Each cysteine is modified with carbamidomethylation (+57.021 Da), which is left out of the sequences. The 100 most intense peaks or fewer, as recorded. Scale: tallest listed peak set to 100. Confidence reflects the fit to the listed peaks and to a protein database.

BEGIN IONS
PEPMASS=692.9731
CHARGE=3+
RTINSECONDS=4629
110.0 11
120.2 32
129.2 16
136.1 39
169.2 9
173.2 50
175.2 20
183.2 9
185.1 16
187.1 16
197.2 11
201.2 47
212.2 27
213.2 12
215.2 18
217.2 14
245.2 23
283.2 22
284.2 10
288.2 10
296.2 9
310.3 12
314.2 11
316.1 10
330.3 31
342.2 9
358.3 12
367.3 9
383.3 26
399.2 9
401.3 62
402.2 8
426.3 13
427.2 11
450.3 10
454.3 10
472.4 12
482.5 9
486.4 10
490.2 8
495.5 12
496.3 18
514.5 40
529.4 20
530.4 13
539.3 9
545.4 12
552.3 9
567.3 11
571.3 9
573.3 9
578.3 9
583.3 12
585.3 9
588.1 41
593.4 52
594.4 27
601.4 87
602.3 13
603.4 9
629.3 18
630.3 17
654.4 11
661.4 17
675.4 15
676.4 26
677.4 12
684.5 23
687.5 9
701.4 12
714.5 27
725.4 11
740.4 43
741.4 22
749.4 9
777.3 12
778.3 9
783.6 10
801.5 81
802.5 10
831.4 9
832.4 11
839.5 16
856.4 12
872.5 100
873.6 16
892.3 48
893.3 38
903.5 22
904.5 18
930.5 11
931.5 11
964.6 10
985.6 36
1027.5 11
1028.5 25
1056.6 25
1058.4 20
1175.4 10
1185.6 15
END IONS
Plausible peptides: {"HGACFGFDPNAYFGTM(+15.99)IR": "near certain"}
Modifications: oxidation on M16
Formula: C93H129N25O26S2
Share of listed intensity explained: 21%
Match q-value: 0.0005
Labelled peaks: immonium H = 110.0, immonium F = 120.2, immonium Y = 136.1, y1 = 175.2, y2 = 288.2, b4 = 426.3, b9^2 = 495.5, b10^2 = 552.3, b5 = 573.3, b11^2 = 588.1, y5 or y10^2 = 593.4, y6 = 740.4, y6+i = 741.4, b7 = 777.3, b8 = 892.3, y7 = 903.5, y10 = 1185.6

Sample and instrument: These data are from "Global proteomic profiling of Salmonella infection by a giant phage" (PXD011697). Organism(s): Salmonella phage SPN3US. The digestion used trypsin. The instrument in this experiment was Orbitrap Fusion Lumos. Fragment tolerance: 0.5 m/z.